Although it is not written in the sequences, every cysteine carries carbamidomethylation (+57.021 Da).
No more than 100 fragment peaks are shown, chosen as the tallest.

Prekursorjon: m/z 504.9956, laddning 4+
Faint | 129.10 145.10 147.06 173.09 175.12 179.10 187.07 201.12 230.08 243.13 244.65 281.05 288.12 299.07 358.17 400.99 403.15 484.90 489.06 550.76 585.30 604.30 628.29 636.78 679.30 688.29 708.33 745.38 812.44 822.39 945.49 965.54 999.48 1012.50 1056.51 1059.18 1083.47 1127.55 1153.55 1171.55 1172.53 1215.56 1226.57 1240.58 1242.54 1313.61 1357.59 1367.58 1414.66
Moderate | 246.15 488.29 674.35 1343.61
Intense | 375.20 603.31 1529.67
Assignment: TADDERKGINDGAADIEAR (0.99)
Modified residues: none
Error: +1.2 ppm
Matched intensity: 75%
Bond coverage: 13 of 18
Residues whose order the peaks leave open: T1-A2, E5-R6, K7-N10
Fragment ions:
145.10  a2
173.09  b2
175.12  y1
179.10  y3-H2O++
187.07  int. AD
243.13  int. IE
244.65  y4++
246.15  y2
288.12  b3
358.17  y3-NH3
375.20  y3
403.15  b4
488.29  y4
550.76  b10++
585.30  y5-H2O
603.31  y5
628.29  b12-NH3++
636.78  b12++
674.35  y6
688.29  b6
745.38  y7
1127.55  y11-NH3
1215.56  b11
1343.61  b13
1414.66  b14
1529.67  b15

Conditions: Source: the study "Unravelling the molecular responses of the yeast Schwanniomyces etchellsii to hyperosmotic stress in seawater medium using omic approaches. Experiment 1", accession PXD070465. Conditions of this sample: organism: Schwanniomyces etchellsii; strain: CECT 11406; material: yeast cells. The proteins were cleaved with trypsin. Measured on TripleTOF 6600+.